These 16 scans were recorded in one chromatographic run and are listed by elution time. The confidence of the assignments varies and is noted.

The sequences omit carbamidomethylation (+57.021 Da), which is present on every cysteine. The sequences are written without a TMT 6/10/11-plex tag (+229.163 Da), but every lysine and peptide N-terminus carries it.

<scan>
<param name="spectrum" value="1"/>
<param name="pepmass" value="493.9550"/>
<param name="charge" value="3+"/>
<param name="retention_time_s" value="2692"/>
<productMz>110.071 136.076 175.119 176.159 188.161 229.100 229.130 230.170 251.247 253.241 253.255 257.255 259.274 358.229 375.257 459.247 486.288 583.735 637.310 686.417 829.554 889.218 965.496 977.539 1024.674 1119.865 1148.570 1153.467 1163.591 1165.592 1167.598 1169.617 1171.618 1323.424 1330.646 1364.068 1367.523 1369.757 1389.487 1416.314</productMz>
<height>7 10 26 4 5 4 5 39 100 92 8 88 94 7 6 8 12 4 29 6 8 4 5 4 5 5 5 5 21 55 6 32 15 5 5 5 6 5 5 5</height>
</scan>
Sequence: QQKPMYAR
Match confidence: fairly high
Mass error: -0.1 ppm
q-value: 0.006
Stretches of unproven order: P4-A7
Peak labels: 136.076 [imm. Y], 175.119 [y1], 229.130 [y2-NH3], 230.170 [cleaved tag], 358.229 [b1], 486.288 [b2], 637.310 [y5], 977.539 [y6-NH3]

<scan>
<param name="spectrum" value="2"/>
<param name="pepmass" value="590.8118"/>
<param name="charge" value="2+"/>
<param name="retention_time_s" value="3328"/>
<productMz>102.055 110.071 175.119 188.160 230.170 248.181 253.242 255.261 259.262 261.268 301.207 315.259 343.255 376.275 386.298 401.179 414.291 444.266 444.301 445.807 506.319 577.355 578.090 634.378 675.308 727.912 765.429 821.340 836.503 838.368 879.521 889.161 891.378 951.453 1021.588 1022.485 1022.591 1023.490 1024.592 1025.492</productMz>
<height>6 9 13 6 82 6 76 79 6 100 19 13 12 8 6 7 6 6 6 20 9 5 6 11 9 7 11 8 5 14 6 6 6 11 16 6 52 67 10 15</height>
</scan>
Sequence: IYAGENER
Match confidence: fairly high
Mass error: +0.3 ppm
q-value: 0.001
Stretches of unproven order: E5-E7
Peak labels: 102.055 [imm. E], 175.119 [y1], 230.170 [cleaved tag], 315.259 [a1], 343.255 [b1], 401.179 [y3-NH3], 506.319 [b2], 577.355 [b3], 634.378 [b4], 675.308 [y6], 821.340 [y7-NH3], 838.368 [y7]

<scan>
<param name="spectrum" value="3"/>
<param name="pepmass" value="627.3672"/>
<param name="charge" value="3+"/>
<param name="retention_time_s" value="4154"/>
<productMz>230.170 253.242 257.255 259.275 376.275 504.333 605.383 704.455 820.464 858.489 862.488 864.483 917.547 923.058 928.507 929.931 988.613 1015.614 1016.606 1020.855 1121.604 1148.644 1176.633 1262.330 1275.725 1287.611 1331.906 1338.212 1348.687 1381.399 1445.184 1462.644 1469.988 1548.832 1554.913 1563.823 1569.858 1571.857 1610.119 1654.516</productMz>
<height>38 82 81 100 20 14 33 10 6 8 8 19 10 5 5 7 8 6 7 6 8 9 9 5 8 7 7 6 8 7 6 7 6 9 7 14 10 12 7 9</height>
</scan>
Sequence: GKDSAVCVTQK
Match confidence: high
Mass error: -0.4 ppm
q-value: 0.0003
Stretches of unproven order: G1-D3, S4-A5
Peak labels: 230.170 [cleaved tag], 376.275 [y1], 504.333 [y2], 605.383 [y3], 704.455 [y4], 864.483 [y5], 917.547 [b5], 988.613 [a6], 1016.606 [b6], 1121.604 [y8], 1148.644 [a7], 1176.633 [b7], 1275.725 [b8]

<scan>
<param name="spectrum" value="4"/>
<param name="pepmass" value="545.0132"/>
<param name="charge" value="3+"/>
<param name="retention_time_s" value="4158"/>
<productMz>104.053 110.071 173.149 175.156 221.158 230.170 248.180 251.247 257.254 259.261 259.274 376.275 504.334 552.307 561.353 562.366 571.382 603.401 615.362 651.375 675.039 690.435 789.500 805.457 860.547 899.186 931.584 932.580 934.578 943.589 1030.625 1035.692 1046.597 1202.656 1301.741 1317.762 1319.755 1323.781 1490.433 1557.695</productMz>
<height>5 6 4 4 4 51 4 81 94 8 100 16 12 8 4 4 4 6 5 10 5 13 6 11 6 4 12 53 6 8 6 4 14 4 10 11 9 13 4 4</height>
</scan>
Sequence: KLQDSVQK
Match confidence: fairly high
Mass error: -0.1 ppm
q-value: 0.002
Stretches of unproven order: L2-Q3
Peak labels: 230.170 [cleaved tag], 376.275 [y1], 504.334 [y2], 603.401 [y3], 690.435 [y4], 805.457 [y5], 943.589 [b4], 1030.625 [b5], 1046.597 [y7]

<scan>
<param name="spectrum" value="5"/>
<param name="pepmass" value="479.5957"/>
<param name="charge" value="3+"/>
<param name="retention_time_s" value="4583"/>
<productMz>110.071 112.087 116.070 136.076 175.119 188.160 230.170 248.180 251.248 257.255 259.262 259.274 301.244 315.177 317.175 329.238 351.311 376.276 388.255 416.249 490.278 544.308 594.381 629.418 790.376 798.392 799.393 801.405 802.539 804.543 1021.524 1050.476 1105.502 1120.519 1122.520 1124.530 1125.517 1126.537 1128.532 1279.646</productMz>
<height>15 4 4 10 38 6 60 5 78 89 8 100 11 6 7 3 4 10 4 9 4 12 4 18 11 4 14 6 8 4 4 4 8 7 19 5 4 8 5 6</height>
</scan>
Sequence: WQMDKDR
Match confidence: fairly high
Mass error: +0.4 ppm
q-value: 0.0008
Stretches of unproven order: M3-D4, K5-D6
Peak labels: 112.087 [imm. R-NH3], 175.119 [y1], 230.170 [cleaved tag], 388.255 [a1], 416.249 [b1], 544.308 [b2], 790.376 [b4], 1021.524 [y6]

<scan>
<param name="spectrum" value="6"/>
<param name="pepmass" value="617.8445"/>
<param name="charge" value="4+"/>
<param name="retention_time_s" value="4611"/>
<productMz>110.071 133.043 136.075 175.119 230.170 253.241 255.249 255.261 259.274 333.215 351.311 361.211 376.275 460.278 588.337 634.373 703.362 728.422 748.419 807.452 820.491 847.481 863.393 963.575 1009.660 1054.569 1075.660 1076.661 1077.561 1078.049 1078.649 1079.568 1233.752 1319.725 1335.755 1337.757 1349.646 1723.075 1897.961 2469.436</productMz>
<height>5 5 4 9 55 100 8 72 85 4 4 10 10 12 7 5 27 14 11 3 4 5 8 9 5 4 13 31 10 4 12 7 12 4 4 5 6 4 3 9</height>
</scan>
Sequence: MVQDCIGKDTTTKQR
Match confidence: fairly high
Mass error: -0.3 ppm
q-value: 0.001
Stretches of unproven order: I6-D9, T10-Q14
Peak labels: 133.043 [imm. C(cam)], 175.119 [y1], 230.170 [cleaved tag], 333.215 [a1], 361.211 [b1], 460.278 [b2], 588.337 [b3], 703.362 [b4], 863.393 [b5], 963.575 [y6], 1054.569 [y14(2+)]

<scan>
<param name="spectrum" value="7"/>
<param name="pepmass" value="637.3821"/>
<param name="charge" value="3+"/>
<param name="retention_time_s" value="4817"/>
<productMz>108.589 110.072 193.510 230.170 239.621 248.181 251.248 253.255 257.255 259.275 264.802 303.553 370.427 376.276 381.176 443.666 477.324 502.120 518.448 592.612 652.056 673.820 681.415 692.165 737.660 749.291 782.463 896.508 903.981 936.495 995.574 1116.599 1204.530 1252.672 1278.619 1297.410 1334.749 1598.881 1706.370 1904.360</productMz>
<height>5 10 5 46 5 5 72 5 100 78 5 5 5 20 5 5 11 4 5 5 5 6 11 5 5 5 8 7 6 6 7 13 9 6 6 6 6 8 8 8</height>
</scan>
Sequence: AKEQVNTGFTK
Match confidence: fairly high
Mass error: +0.2 ppm
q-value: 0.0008
Stretches of unproven order: A1-K2, E3-Q4, G8-F9
Peak labels: 230.170 [cleaved tag], 376.276 [y1], 477.324 [y2], 681.415 [y4], 782.463 [y5], 896.508 [y6], 995.574 [y7], 1252.672 [y9]

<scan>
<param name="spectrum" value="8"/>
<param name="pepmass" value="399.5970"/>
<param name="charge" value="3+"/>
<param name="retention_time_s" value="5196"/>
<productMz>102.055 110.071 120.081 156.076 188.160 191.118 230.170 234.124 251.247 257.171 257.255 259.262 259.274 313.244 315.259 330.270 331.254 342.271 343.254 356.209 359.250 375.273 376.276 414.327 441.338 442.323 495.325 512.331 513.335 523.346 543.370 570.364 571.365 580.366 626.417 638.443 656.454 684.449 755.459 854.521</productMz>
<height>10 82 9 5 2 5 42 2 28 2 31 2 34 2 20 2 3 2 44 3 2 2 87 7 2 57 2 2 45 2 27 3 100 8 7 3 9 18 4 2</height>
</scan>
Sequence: IVPANPK
Match confidence: medium
Peak labels: 230.170 [cleaved tag], 315.259 [a1], 343.254 [b1], 359.250 [y1-NH3], 376.276 [y1], 414.327 [a2], 442.323 [b2], 755.459 [y5]

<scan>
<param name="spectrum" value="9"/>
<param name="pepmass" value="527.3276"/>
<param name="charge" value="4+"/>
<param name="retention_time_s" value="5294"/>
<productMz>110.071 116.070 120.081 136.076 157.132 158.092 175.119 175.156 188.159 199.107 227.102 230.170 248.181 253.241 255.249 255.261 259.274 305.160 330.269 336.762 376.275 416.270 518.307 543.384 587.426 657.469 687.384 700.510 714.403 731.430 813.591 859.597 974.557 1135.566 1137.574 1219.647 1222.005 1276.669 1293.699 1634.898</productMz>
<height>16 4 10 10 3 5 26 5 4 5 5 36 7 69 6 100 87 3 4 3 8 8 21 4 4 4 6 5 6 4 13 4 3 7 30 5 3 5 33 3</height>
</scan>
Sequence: KLIPEYEKAATR
Match confidence: fairly high
Mass error: -0.2 ppm
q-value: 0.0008
Stretches of unproven order: P4-T11
Peak labels: 136.076 [imm. Y], 158.092 [y1-NH3], 175.119 [y1], 230.170 [cleaved tag], 587.426 [b1], 700.510 [b2], 813.591 [b3], 1276.669 [y9-NH3], 1293.699 [y9]

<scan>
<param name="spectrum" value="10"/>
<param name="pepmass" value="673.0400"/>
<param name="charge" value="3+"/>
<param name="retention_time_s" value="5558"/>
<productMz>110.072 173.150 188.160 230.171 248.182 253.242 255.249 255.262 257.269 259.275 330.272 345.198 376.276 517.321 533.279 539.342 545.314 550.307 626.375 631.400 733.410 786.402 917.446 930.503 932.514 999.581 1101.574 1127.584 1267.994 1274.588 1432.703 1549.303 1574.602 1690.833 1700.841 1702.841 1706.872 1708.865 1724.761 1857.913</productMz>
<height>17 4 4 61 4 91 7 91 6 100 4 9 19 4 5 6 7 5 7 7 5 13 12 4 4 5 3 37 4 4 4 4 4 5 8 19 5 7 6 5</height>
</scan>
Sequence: DTSKPIMCSYK
Match confidence: high
Mass error: -0.5 ppm
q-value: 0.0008
Stretches of unproven order: T2-S3, P5-I6
Peak labels: 230.171 [cleaved tag], 345.198 [b1], 376.276 [y1], 533.279 [b3], 539.342 [y2], 626.375 [y3], 786.402 [y4], 917.446 [y5], 1127.584 [y7]

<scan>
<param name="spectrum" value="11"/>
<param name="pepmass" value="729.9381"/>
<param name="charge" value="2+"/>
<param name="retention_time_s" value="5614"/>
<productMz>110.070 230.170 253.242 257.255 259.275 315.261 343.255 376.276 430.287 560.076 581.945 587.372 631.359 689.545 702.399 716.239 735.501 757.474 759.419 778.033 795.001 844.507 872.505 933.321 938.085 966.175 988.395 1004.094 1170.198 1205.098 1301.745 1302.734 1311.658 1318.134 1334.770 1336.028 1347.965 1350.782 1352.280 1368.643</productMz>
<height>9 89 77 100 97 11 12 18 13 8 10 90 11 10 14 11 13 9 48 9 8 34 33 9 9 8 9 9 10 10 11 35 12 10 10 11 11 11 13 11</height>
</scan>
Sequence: LSNSAGLPNK
Match confidence: high
Mass error: +0.6 ppm
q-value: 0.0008
Stretches of unproven order: N3-S4, P8-N9
Peak labels: 230.170 [cleaved tag], 315.261 [a1], 343.255 [b1], 376.276 [y1], 430.287 [b2], 587.372 [y3], 631.359 [b4], 702.399 [b5], 757.474 [y5], 759.419 [b6], 844.507 [a7], 872.505 [b7]

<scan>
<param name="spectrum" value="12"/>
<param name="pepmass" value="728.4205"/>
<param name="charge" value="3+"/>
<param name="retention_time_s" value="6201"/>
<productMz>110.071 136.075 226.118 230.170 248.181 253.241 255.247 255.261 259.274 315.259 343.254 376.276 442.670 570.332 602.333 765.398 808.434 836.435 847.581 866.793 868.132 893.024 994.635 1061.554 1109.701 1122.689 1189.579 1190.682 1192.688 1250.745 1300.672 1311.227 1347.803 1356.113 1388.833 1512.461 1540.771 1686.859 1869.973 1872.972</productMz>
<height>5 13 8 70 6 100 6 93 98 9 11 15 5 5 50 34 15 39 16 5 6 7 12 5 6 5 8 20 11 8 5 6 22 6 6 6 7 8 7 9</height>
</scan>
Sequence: ISGDYAPQQFNKK
Match confidence: high
Mass error: +1.9 ppm
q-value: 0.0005
Stretches of unproven order: S2-D4, N11-K12
Peak labels: 136.075 [imm. Y], 230.170 [cleaved tag], 315.259 [a1], 343.254 [b1], 376.276 [y1], 602.333 [b4], 765.398 [b5], 808.434 [a6], 836.435 [b6], 847.581 [y3], 994.635 [y4], 1061.554 [b8], 1122.689 [y5], 1250.745 [y6], 1347.803 [y7]

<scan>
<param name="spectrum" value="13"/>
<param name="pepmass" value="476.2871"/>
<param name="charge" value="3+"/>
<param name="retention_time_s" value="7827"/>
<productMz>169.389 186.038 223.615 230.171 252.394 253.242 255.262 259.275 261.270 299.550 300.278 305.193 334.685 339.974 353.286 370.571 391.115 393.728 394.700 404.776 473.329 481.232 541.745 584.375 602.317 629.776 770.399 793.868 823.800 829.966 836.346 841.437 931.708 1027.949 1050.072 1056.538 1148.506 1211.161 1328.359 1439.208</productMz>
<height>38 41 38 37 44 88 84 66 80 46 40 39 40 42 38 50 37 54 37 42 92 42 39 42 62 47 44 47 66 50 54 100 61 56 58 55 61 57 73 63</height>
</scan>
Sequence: DWAPAALPK
Match confidence: fairly high
Mass error: +0.6 ppm
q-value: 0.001
Stretches of unproven order: D1-A3, P4-A5, P8-K9
Peak labels: 230.171 [cleaved tag], 473.329 [y2], 602.317 [b3], 770.399 [b5], 841.437 [b6]

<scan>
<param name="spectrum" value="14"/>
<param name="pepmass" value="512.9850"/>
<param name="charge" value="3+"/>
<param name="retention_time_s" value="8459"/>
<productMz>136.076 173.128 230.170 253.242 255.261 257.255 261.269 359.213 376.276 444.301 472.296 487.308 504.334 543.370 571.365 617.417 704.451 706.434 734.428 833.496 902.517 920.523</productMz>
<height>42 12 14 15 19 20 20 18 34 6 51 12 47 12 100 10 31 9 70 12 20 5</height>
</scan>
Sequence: ELVYVSLQK
Match confidence: high
Mass error: +0.2 ppm
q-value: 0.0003
Stretches of unproven order: none
Peak labels: 136.076 [imm. Y], 230.170 [cleaved tag], 359.213 [b1], 376.276 [y1], 444.301 [a2], 472.296 [b2], 487.308 [y2-NH3], 504.334 [y2], 543.370 [a3], 571.365 [b3], 617.417 [y3], 704.451 [y4], 706.434 [a4], 734.428 [b4], 833.496 [b5], 902.517 [b6-H2O], 920.523 [b6]

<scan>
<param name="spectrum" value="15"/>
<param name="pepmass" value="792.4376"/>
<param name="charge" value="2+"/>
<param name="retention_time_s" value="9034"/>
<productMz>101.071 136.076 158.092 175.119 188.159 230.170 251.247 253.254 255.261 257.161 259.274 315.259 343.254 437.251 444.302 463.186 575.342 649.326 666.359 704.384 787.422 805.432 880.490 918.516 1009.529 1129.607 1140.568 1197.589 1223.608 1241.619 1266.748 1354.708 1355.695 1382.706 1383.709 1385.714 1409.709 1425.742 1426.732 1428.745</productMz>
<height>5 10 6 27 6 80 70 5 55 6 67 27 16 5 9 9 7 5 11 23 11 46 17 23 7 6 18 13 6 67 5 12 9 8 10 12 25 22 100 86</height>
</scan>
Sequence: ITMETIQTYVR
Match confidence: high
Mass error: +0.9 ppm
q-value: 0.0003
Stretches of unproven order: Q7-T8, Y9-V10
Peak labels: 101.071 [imm. Q], 136.076 [imm. Y], 158.092 [y1-NH3], 175.119 [y1], 230.170 [cleaved tag], 257.161 [y2-NH3], 315.259 [a1], 343.254 [b1], 437.251 [y3], 444.302 [b2], 463.186 [internal TMET], 575.342 [b3], 649.326 [y5-NH3], 666.359 [y5], 704.384 [b4], 787.422 [b5-H2O], 805.432 [b5], 880.490 [y7], 918.516 [b6], 1009.529 [y8], 1129.607 [b8-H2O], 1140.568 [y9], 1223.608 [y10-H2O], 1241.619 [y10]

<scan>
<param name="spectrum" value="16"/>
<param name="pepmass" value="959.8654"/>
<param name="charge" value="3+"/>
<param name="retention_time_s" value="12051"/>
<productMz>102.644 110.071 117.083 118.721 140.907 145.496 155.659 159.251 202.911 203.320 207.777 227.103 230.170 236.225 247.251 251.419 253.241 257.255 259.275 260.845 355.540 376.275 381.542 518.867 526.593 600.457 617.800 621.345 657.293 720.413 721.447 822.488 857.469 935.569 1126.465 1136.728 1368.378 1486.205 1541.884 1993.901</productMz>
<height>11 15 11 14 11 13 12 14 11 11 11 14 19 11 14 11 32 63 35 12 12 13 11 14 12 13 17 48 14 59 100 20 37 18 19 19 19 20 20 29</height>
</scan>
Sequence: DIYVHPELFSVENGLLTPTFK
Match confidence: fairly high
Mass error: +0.5 ppm
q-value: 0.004
Stretches of unproven order: D1-Y3, P6-L15, P18-F20
Peak labels: 110.071 [imm. H], 230.170 [cleaved tag], 376.275 [y1], 621.345 [b3], 720.413 [b4], 721.447 [y4], 822.488 [y5], 857.469 [b5], 935.569 [y6]

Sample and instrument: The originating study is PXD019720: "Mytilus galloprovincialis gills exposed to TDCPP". The sample material stems from Mytilus galloprovincialis. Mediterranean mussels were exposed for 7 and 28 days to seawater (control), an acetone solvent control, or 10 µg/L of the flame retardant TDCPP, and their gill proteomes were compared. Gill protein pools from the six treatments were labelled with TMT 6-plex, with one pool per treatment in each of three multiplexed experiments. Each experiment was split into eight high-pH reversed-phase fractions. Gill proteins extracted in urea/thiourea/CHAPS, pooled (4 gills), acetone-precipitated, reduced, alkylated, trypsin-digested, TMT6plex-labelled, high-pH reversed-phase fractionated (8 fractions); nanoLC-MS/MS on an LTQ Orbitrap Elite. Recorded for this sample: run type: fraction series; material: gills; mixed conditions: control, solvent control (acetone) and TDCPP 10 µg/L at 7 and 28 days; extract: high pH reversed-phase peptide fraction; fraction: fraction 6. Proteolysis: trypsin. The measurements were made on LTQ Orbitrap Elite.